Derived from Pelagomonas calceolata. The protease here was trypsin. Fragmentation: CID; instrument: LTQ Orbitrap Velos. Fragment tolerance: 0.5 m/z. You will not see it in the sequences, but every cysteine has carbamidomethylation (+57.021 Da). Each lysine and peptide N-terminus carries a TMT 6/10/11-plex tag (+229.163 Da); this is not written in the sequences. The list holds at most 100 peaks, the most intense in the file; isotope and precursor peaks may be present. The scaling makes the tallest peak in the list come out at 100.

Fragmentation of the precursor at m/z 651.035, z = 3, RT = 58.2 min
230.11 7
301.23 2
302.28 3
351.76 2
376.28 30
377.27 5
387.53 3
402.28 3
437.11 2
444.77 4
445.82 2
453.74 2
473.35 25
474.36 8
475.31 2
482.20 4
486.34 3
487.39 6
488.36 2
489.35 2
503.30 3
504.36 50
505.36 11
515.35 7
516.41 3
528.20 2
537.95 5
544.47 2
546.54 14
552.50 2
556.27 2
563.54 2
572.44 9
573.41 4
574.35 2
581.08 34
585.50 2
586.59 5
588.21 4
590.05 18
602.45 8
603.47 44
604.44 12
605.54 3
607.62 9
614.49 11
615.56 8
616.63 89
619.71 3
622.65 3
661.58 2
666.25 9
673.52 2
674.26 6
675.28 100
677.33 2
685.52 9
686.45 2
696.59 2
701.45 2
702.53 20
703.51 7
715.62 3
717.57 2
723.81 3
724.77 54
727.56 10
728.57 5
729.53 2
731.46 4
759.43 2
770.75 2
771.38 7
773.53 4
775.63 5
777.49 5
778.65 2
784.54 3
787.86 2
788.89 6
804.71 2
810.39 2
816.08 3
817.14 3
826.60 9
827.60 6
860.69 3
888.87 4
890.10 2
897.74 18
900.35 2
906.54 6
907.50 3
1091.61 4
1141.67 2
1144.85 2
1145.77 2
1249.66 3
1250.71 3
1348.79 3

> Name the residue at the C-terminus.
K, lysine.

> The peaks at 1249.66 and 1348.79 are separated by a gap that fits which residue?
They sit 99.13 apart, and that matches valine (V) (residue mass 99.07).

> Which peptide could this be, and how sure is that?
{"FGELTEGQSAVVQK": 0.99}

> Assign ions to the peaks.
y1 = 376.28 | b7-18^2 = 473.35 | y2-17 = 487.39 | y2-17 M+1 = 488.36 | y2 = 504.36 | y2 M+1 = 505.36 | b8^2 = 546.54 | b9-18^2 = 581.08 | b9^2 = 590.05 | y3 = 603.47 | y3 M+1 = 604.44 | b10-18^2 = 616.63 | b11^2 = 675.28 | y4-17 = 685.52 | y4-17 M+1 = 686.45 | y4 = 702.53 | y4 M+1 = 703.51 | b12^2 = 724.77 | y5 = 773.53 | b5 = 777.49 | b5 M+1 = 778.65 | y6 = 860.69 | b6 = 906.54 | b6 M+1 = 907.50 | b8 = 1091.61 | b10 = 1249.66 | b10 M+1 = 1250.71 | b11 = 1348.79